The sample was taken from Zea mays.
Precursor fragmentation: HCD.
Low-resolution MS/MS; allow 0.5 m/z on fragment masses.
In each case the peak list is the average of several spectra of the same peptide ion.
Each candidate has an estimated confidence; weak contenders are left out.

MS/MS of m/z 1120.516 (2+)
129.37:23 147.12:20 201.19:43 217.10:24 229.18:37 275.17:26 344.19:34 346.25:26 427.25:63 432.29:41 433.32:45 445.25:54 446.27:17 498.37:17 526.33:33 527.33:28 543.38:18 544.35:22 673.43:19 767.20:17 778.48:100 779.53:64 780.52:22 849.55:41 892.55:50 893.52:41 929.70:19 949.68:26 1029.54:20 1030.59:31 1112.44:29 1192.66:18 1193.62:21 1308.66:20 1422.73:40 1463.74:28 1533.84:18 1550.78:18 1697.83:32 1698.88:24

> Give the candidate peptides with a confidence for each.
DLDTVFQNDYHNPTFSAGAK
Estimated probability: 99%

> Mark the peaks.
m/z 778.48: y8+
m/z 779.53: y8+ 13C
m/z 427.25: b4-H2O+
m/z 445.25: b4+
m/z 892.55: y9+
m/z 433.32: y5+
m/z 201.19: a2+
m/z 229.18: b2+
m/z 344.19: b3+
m/z 526.33: b5-H2O+
m/z 1030.59: b9-H2O+
m/z 1112.44: p-NH3++
m/z 275.17: y3+
m/z 346.25: y4+
m/z 544.35: b5+
m/z 1193.62: b10-H2O+
m/z 147.12: y1+
m/z 1029.54: y10+
m/z 673.43: b6-H2O+
m/z 1192.66: y11+
m/z 446.27: b4+ 13C

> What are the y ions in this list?
y1, y3, y4, y5, y8, y9, y10 and y11.

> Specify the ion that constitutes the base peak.
That's y8+ at m/z 778.48, in other words the last 8 residues (PTFSAGAK), charge 1+.

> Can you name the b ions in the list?
b2, b3, b4 and b5.